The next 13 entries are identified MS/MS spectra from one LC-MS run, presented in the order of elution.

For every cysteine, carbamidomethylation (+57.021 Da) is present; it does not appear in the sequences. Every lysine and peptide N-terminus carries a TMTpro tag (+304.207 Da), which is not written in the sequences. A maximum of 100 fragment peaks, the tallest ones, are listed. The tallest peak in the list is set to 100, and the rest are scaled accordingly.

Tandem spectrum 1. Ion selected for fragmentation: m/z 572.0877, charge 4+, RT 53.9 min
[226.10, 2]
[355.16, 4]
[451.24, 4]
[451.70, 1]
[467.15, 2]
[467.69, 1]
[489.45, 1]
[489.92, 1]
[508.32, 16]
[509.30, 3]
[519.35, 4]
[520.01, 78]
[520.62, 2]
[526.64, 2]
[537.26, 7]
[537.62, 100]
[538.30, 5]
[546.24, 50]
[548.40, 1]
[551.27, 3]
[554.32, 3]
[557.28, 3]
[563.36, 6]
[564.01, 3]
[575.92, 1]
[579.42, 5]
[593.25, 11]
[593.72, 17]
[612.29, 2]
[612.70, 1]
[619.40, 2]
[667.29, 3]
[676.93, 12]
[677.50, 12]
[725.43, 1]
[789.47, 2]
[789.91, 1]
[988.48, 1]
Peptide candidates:
* KNSVISDPQEAGK	highly likely, 90%
Calculated monoisotopic mass: 2284.3208 Da | Protein's organism: Streptomyces formicae | Residues the ladder does not order: K1-V4, I5-D7, P8-Q9
Labelled peaks: y1 at 451.24, y6(2+) at 467.15, y2 at 508.32, y2 isotope at 509.30, b4(2+) at 519.35, y3 at 579.42, b7(2+) at 676.93, b9(2+) at 789.47

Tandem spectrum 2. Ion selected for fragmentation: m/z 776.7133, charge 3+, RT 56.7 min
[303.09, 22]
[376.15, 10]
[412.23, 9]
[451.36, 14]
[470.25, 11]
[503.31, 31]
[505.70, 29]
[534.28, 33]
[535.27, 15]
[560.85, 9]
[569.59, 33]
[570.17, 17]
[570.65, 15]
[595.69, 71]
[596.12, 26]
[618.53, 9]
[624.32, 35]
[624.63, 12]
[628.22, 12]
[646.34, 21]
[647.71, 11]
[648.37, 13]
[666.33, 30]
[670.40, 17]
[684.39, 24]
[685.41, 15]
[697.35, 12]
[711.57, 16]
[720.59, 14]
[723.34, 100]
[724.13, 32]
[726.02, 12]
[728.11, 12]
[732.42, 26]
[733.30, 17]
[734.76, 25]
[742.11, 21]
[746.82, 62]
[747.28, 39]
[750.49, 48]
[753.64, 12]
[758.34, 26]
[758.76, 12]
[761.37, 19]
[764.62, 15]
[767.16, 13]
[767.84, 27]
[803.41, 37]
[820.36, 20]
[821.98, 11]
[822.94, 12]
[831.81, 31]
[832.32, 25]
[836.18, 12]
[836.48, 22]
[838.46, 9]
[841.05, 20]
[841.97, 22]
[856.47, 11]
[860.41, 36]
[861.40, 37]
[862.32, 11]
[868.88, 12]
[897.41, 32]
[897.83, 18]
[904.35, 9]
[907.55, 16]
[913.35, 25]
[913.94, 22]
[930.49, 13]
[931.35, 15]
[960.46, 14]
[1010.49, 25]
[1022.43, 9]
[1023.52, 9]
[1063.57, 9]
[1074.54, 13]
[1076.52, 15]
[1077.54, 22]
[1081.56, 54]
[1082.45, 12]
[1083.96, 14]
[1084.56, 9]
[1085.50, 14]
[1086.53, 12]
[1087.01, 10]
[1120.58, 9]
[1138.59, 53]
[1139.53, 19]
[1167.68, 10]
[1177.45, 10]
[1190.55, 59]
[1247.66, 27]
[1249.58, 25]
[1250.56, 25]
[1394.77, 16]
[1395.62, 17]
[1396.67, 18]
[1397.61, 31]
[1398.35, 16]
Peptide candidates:
* TSTTDEAAGPADALGYEQAR	highly likely, 90%
Calculated monoisotopic mass: 2327.1202 Da | Protein's organism: Streptomyces formicae | Residues the ladder does not order: T1-A7, E17-A19
Labelled peaks: y4 at 503.31, y11(2+) at 595.69, b10(2+) at 618.53, y12(2+) at 624.32, y5-18 at 648.37, y5 at 666.33, b12(2+) at 711.57, y6 at 723.34, b13(2+) at 746.82, b14(2+) at 803.41, b15(2+) at 831.81, y7 at 836.48, y8 at 907.55, b7 at 1010.49, y9 at 1022.43, b8-18 at 1063.57, b19(2+) at 1077.54, b8 at 1081.56, b8 isotope at 1082.45, b9-18 at 1120.58, b9 at 1138.59, b9 isotope at 1139.53, y11 at 1190.55, y12 at 1247.66

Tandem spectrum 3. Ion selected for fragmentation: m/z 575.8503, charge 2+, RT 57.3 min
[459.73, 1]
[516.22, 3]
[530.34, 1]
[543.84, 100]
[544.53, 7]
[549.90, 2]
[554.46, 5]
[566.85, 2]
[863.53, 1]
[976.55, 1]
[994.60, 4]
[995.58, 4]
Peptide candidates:
* VQM(ox)ALIR	highly likely, 90%
Calculated monoisotopic mass: 1149.6865 Da | Protein's organism: Streptomyces formicae | Residues the ladder does not order: V1-L5
Labelled peaks: b5 at 863.53, b6 at 976.55

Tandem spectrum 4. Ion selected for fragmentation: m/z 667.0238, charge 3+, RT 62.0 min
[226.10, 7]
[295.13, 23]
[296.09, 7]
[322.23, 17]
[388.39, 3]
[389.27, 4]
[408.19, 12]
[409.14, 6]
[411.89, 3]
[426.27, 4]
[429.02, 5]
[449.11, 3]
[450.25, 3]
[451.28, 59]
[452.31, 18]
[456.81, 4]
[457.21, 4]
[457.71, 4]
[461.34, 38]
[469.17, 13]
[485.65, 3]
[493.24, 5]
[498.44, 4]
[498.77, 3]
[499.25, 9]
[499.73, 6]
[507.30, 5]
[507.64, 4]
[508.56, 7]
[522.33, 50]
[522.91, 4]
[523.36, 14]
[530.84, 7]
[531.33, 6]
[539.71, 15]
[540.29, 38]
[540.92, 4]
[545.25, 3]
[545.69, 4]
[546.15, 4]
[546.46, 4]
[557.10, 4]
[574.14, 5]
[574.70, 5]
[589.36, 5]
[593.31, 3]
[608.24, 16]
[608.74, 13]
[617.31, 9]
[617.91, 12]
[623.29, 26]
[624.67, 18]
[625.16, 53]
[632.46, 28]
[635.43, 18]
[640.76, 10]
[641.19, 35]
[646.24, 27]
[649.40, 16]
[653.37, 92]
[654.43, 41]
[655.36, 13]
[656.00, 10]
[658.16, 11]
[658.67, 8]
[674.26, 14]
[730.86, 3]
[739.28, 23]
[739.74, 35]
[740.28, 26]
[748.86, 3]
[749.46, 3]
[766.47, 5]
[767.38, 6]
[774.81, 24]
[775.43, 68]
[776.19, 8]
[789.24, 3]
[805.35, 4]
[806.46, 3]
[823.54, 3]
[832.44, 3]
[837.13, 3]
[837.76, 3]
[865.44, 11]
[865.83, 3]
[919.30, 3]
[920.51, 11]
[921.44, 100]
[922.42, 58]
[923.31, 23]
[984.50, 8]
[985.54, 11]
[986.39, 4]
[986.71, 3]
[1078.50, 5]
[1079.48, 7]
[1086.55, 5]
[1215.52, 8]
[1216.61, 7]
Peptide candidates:
* CQDNVPAGSIMAK	almost certain, 99%
Calculated monoisotopic mass: 1998.0524 Da | Protein's organism: Streptomyces formicae | Residues the ladder does not order: C1-Q2, P6-S9
Labelled peaks: y1 at 451.28, y1 isotope at 452.31, b5(2+) at 461.34, y2 at 522.33, y8(2+) at 540.29, y9(2+) at 589.36, b2 at 593.31, b9-18(2+) at 608.24, b9(2+) at 617.31, y3-18 at 635.43, y10(2+) at 646.24, y3 at 653.37, y3 isotope at 654.43, b10(2+) at 674.26, b11(2+) at 739.74, y4-17 at 749.46, y4 at 766.47, b12(2+) at 774.81, b4-17 at 805.35, b5 at 921.44, b5 isotope at 922.42, y8 at 1078.50

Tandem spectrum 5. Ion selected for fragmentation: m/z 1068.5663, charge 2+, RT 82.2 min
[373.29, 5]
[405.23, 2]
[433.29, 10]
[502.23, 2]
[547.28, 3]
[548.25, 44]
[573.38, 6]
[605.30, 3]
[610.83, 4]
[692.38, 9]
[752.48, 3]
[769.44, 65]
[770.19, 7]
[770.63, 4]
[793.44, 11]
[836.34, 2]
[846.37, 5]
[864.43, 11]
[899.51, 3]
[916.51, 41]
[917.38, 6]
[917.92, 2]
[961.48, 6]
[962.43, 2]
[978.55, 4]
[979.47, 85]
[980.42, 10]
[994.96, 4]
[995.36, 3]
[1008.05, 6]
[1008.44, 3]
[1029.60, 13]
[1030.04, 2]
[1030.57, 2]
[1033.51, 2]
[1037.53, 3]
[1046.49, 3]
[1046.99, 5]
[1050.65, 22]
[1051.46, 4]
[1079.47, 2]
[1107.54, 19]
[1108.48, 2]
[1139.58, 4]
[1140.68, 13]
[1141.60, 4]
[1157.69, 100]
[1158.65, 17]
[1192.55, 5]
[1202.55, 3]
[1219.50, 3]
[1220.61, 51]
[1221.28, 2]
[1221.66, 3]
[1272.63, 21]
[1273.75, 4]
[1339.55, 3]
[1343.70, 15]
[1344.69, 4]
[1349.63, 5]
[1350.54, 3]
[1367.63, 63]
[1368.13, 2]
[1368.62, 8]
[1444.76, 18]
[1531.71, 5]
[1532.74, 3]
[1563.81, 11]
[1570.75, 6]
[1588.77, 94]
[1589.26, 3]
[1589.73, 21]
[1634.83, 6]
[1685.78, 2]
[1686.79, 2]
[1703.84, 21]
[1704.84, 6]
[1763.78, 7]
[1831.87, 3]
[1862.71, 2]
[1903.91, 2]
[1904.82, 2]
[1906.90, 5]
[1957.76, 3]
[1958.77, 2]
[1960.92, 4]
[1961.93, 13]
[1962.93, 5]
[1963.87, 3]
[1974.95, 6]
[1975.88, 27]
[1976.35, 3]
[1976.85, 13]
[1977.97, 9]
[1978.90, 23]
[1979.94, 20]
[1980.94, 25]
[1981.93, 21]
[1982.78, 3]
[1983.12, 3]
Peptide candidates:
* QDGSTADQIFPVAEVVR	almost certain, 99%
Calculated monoisotopic mass: 2135.1183 Da | Residues the ladder does not order: P11-V12
Labelled peaks: y3 at 373.29, a1 at 405.23, b1 at 433.29, y4 at 502.23, b2 at 548.25, y5 at 573.38, b3 at 605.30, b4 at 692.38, y7-17 at 752.48, y7 at 769.44, b5 at 793.44, a6 at 836.34, b6-18 at 846.37, b6 at 864.43, y8-17 at 899.51, y8 at 916.51, y8 isotope at 917.38, b7-18 at 961.48, b7 at 979.47, b7 isotope at 980.42, y9 at 1029.60, a8 at 1079.47, b8 at 1107.54, b8 isotope at 1108.48, y10-18 at 1139.58, y10-17 at 1140.68, y10-17 isotope at 1141.60, y10 at 1157.69, y10 isotope at 1158.65, a9 at 1192.55, b9-18 at 1202.55, b9 at 1220.61, y11 at 1272.63, y11 isotope at 1273.75, y12 at 1343.70, y12 isotope at 1344.69, b10-18 at 1349.63, b10 at 1367.63, y13 at 1444.76, y14 at 1531.71, y14 isotope at 1532.74, b12 at 1563.81, y15-18 at 1570.75, y15 at 1588.77, b13 at 1634.83, y16-18 at 1685.78, y16-17 at 1686.79, y16 at 1703.84, y16 isotope at 1704.84, b14 at 1763.78, b16 at 1961.93, b16 isotope at 1962.93

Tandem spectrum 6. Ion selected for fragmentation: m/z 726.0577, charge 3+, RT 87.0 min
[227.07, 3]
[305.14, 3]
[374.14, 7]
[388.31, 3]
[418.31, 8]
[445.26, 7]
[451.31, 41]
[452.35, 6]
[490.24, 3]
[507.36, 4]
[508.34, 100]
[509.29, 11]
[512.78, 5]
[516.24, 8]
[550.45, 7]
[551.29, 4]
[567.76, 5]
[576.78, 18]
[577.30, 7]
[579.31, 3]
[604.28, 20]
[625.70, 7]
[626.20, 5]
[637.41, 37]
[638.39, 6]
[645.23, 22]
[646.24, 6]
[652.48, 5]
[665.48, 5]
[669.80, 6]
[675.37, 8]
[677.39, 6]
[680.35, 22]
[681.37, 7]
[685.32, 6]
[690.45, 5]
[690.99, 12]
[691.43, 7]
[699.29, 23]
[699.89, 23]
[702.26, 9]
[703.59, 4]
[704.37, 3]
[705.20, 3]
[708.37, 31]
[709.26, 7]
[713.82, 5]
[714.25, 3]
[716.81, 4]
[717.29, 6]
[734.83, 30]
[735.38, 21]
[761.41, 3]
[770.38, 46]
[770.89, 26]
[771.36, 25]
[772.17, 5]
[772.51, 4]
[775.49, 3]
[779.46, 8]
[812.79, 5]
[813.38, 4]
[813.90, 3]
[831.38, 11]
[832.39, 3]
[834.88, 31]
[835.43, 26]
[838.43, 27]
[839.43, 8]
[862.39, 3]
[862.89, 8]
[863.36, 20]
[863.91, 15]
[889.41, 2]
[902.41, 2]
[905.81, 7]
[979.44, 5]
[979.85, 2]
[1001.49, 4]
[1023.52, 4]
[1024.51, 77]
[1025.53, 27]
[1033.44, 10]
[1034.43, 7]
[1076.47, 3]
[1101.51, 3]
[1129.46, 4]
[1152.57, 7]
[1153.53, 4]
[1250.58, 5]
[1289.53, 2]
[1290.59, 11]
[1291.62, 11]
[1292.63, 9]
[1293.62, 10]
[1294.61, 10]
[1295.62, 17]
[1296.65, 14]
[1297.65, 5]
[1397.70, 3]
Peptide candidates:
* EVAAYWPEFAAEGK	almost certain, 99%
Calculated monoisotopic mass: 2175.1498 Da | Protein's organism: Streptomyces formicae | Residues the ladder does not order: E1-A3, P7-E8
Labelled peaks: y1 at 451.31, y1 isotope at 452.35, y2 at 508.34, y2 isotope at 509.29, y8(2+) at 576.78, b3 at 604.28, y3 at 637.41, y3 isotope at 638.39, y9(2+) at 669.80, b4 at 675.37, b9(2+) at 699.29, y4 at 708.37, y4 isotope at 709.26, b10(2+) at 734.83, b11(2+) at 770.38, y5 at 779.46, b12(2+) at 834.88, b5 at 838.43, b5 isotope at 839.43, b13(2+) at 863.36, b6 at 1024.51, b6 isotope at 1025.53, y8 at 1152.57, y8 isotope at 1153.53, b8 at 1250.58, b9 at 1397.70

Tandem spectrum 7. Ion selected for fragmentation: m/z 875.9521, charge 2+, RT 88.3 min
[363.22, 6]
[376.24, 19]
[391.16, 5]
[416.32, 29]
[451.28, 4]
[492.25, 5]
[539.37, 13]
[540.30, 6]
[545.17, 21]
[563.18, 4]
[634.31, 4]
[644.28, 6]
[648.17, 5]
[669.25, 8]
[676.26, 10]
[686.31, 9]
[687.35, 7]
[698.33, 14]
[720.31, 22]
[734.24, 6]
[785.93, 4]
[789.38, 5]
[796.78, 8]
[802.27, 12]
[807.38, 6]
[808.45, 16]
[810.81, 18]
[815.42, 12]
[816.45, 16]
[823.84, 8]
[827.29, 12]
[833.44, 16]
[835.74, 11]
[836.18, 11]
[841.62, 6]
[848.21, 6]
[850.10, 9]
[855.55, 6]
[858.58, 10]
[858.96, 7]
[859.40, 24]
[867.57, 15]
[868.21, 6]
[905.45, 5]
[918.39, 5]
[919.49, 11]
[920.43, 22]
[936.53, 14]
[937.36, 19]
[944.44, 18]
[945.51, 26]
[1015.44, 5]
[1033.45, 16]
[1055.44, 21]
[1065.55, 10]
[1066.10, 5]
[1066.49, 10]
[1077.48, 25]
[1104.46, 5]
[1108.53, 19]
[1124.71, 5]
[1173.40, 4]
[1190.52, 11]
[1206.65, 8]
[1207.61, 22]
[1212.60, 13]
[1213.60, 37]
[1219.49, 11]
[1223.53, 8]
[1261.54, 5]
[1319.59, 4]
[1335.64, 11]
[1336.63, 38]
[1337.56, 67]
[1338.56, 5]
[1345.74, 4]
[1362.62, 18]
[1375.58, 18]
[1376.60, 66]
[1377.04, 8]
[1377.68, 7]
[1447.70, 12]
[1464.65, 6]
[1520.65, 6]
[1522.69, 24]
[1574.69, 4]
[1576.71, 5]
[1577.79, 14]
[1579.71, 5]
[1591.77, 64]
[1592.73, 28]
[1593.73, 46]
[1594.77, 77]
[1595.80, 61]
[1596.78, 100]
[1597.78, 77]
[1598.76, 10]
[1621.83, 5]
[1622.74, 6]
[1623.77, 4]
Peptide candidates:
* AYFEEYVEQLR	highly likely, 90%
Calculated monoisotopic mass: 1749.8898 Da | Protein's organism: Streptomyces formicae | Residues the ladder does not order: Q9-L10
Labelled peaks: b1 at 376.24, y3 at 416.32, b2 at 539.37, y4 at 545.17, y5 at 644.28, b3 at 686.31, y6-18 at 789.38, y6 at 807.38, b4 at 815.42, y7-18 at 918.39, y7-17 at 919.49, y7 at 936.53, b5 at 944.44, y8 at 1065.55, b7 at 1206.65, y9 at 1212.60, b8 at 1335.64, y10 at 1375.58, b10 at 1576.71

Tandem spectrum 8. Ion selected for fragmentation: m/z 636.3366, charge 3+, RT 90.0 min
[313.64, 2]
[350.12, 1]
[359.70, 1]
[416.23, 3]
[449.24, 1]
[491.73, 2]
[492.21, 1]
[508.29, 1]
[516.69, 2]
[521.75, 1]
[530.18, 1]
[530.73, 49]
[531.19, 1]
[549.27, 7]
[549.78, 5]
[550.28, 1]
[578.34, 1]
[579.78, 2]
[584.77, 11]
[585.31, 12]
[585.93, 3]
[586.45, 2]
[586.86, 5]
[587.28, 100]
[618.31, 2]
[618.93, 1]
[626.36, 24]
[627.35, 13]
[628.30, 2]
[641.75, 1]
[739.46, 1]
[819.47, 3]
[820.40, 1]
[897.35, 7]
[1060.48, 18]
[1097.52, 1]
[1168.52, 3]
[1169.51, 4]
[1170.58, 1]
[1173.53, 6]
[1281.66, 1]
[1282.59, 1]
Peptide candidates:
* VGGDWYDAIPLPGSR	highly likely, 90%
Calculated monoisotopic mass: 1905.9910 Da | Residues the ladder does not order: V1-W5, P10-L11, P12-R15
Labelled peaks: y4 at 416.23, b6(2+) at 491.73, b7(2+) at 549.27, b8(2+) at 584.77, y6 at 626.36, y6 isotope at 627.35, y7 at 739.46, b5 at 819.47, b5 isotope at 820.40, b7 at 1097.52, b8 at 1168.52, b9 at 1281.66, b9 isotope at 1282.59

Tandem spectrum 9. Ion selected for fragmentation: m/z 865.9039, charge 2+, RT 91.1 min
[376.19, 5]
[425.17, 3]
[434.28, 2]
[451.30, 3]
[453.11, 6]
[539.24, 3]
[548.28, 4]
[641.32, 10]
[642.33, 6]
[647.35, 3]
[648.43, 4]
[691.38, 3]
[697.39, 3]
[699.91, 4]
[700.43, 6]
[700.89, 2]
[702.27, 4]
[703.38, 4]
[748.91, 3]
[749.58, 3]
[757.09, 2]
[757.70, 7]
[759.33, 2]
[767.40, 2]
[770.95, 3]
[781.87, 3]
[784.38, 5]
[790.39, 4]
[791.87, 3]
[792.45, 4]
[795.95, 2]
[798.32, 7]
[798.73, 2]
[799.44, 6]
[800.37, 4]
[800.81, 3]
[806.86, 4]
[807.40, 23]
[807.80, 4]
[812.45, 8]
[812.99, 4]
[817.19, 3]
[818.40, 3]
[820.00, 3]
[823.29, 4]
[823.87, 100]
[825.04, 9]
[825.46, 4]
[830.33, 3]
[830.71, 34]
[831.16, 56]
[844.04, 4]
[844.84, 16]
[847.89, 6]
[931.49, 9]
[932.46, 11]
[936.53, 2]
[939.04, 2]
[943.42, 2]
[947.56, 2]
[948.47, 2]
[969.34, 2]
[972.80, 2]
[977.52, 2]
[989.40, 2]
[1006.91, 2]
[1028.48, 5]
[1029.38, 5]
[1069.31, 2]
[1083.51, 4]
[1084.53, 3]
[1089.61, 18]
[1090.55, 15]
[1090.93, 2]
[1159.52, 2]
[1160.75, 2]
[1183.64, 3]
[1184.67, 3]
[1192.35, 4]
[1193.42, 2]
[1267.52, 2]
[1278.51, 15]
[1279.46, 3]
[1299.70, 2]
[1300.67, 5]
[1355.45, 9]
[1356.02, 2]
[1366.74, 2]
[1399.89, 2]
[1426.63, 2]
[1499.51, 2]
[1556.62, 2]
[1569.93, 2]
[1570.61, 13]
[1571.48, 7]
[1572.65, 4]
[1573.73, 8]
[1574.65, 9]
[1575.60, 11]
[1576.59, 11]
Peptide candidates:
* AYYGMSWDFMR	almost certain, 99%
Calculated monoisotopic mass: 1729.7917 Da | Protein's organism: Streptomyces formicae | Residues the ladder does not order: G4-S6, W7-D8, F9-R11
Labelled peaks: b1 at 376.19, y3 at 453.11, b2 at 539.24, b3 at 702.27, y6-18 at 823.29, b6 at 977.52, y8 at 1029.38, y9 at 1192.35, y9 isotope at 1193.42, b8 at 1278.51, b8 isotope at 1279.46, y10 at 1355.45

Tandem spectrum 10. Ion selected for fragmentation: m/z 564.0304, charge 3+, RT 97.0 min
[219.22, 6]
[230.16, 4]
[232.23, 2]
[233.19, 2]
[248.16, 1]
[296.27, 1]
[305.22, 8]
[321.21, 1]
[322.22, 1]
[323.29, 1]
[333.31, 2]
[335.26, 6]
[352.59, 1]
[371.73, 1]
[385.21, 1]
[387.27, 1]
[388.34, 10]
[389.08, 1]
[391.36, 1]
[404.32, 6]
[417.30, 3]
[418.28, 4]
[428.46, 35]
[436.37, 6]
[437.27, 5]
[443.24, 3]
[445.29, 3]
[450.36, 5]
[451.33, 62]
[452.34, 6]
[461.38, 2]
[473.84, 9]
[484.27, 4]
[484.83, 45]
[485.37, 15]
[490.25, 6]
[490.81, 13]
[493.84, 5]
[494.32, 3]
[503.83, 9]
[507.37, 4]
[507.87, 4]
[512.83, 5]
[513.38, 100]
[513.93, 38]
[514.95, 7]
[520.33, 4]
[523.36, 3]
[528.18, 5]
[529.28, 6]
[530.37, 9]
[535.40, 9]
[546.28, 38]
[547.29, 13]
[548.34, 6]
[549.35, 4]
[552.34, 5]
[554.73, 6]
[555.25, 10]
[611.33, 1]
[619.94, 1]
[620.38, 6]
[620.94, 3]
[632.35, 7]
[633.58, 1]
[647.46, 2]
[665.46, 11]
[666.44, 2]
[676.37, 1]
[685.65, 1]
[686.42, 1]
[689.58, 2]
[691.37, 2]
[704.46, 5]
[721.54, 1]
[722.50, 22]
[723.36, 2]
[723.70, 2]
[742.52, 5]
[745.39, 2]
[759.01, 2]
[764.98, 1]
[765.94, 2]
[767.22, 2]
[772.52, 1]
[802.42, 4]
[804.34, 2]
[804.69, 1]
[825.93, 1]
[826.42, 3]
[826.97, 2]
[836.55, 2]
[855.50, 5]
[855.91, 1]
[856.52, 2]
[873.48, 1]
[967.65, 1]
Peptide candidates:
* VPLAGLLGVDK	almost certain, 99%
Calculated monoisotopic mass: 1689.0686 Da | Protein's organism: Streptomyces formicae | Residues the ladder does not order: P2-G5, V9-D10
Labelled peaks: b1 at 404.32, y5(2+) at 418.28, b6(2+) at 428.46, y1 at 451.33, y1 isotope at 452.34, b7(2+) at 484.83, b8(2+) at 513.38, y3 at 665.46, y3 isotope at 666.44, y4-18 at 704.46, y4 at 722.50, y4 isotope at 723.36, b5 at 742.52, b6 at 855.50

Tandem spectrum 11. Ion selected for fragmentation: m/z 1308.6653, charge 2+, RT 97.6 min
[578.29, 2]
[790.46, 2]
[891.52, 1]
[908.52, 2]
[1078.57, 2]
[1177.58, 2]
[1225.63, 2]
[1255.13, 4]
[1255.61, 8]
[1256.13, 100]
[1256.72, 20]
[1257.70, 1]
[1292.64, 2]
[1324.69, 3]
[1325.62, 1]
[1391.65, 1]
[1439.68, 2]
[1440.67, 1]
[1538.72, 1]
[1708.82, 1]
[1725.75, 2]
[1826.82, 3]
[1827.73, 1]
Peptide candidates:
* GTDLVTGNDDVFGLGFEELSAR	highly likely, 90%
Calculated monoisotopic mass: 2615.3040 Da | Protein's organism: Streptomyces formicae | Residues the ladder does not order: G1-D3, L4-V5, T6-D9, G13-L14, G15-R22
Labelled peaks: b3 at 578.29, b5 at 790.46, y8 at 908.52, y10 at 1078.57, b9 at 1177.58, b10 at 1292.64, y12 at 1324.69, y12 isotope at 1325.62, b11 at 1391.65, y13 at 1439.68, y13 isotope at 1440.67, b12 at 1538.72, y17 at 1826.82, y17 isotope at 1827.73

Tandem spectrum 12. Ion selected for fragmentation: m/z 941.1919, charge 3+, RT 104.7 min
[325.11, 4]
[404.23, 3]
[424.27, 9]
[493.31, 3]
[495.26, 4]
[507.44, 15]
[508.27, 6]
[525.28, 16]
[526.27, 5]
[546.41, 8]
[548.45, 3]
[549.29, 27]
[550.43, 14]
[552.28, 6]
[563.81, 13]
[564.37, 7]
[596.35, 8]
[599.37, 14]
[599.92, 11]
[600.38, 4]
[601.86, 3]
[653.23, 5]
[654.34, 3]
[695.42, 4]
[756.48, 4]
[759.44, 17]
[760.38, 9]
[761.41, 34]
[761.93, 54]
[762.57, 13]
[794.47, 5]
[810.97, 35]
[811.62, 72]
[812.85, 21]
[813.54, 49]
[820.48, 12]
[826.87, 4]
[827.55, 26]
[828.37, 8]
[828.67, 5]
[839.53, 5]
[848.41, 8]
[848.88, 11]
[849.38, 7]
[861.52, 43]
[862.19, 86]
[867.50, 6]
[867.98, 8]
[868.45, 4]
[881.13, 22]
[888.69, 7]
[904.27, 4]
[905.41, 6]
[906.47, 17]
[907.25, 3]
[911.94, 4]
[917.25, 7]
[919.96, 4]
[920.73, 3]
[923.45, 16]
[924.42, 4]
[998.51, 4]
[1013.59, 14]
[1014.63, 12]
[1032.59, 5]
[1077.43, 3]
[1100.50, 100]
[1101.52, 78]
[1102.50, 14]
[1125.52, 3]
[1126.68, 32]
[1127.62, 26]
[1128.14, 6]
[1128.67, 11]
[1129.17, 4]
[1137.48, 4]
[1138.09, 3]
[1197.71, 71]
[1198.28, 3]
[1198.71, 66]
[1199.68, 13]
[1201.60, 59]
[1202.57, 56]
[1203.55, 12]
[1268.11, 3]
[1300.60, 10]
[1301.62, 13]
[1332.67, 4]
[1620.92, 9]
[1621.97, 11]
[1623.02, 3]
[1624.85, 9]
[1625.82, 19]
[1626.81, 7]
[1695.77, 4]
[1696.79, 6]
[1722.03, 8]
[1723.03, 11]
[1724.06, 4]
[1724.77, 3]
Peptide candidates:
* VAAPLAWIAPNLVTPDEPLPYGGR	almost certain, 99%
Calculated monoisotopic mass: 2820.5499 Da | Protein's organism: Streptomyces formicae | Residues the ladder does not order: P4-L5, P10-L12, P15-E17, P18-L19, P20-R24
Labelled peaks: b1 at 404.23, b7(2+) at 507.44, b3 at 546.41, y5 at 549.29, b9(2+) at 599.37, b5 at 756.48, y7 at 759.44, y7 isotope at 760.38, b12(2+) at 761.93, b13(2+) at 810.97, b6 at 827.55, b6 isotope at 828.37, y16(2+) at 848.88, b14(2+) at 861.52, b7 at 1013.59, y10 at 1100.50, y10 isotope at 1101.52, b8 at 1126.68, b8 isotope at 1127.62, b19-18(2+) at 1128.14, b9 at 1197.71, y11 at 1201.60, y11 isotope at 1202.57, y12 at 1300.60, b13 at 1620.92, b13 isotope at 1621.97, y15 at 1624.85, y16 at 1695.77, b14 at 1722.03

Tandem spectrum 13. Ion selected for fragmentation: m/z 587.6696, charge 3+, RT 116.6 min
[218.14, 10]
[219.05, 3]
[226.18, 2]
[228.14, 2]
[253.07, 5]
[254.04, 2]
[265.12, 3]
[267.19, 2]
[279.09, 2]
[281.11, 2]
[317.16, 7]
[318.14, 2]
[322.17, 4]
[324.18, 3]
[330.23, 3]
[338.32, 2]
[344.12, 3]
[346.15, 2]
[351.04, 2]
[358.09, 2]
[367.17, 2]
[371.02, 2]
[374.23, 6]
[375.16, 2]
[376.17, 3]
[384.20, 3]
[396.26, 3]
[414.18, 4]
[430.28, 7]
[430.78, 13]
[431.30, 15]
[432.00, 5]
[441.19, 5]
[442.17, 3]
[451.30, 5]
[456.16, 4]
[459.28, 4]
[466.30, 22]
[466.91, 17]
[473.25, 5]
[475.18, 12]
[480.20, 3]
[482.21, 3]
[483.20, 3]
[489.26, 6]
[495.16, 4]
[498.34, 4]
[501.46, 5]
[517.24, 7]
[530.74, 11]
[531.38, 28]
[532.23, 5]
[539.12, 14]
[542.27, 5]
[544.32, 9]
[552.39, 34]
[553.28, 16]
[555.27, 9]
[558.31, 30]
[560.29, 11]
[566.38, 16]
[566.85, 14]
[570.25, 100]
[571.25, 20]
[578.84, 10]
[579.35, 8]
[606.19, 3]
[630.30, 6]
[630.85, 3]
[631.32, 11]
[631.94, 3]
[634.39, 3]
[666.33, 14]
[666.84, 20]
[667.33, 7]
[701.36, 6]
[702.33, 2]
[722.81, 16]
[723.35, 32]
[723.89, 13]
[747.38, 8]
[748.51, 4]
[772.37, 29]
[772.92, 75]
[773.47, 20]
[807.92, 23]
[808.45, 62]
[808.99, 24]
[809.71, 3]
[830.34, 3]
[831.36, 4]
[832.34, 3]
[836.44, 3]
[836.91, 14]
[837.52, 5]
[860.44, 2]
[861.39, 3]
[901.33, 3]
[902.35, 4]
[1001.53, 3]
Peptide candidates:
* VTEILAEAEALVAGA	highly likely, 90%
Calculated monoisotopic mass: 1759.9892 Da | Protein's organism: Streptomyces formicae | Residues the ladder does not order: V1-E3
Labelled peaks: y3 at 218.14, y4 at 317.16, y5 at 430.28, b7(2+) at 530.74, b8(2+) at 566.38, y7 at 630.30, b9(2+) at 631.32, b3 at 634.39, b10(2+) at 666.84, y8 at 701.36, y8 isotope at 702.33, b11(2+) at 723.35, b4 at 747.38, b4 isotope at 748.51, b12(2+) at 772.92, b13(2+) at 808.45, y9 at 830.34, b14(2+) at 836.91, b5 at 860.44

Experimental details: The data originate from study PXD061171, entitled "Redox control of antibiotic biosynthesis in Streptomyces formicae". The biological material was derived from Streptomyces formicae. Recorded for this sample: material: whole-cell biomass; medium: SFM agar; time: 5 days growth. Protein digestion was performed with trypsin. Data were collected with CID fragmentation on Orbitrap Eclipse. The fragment scans are low resolution (about ±0.5 m/z).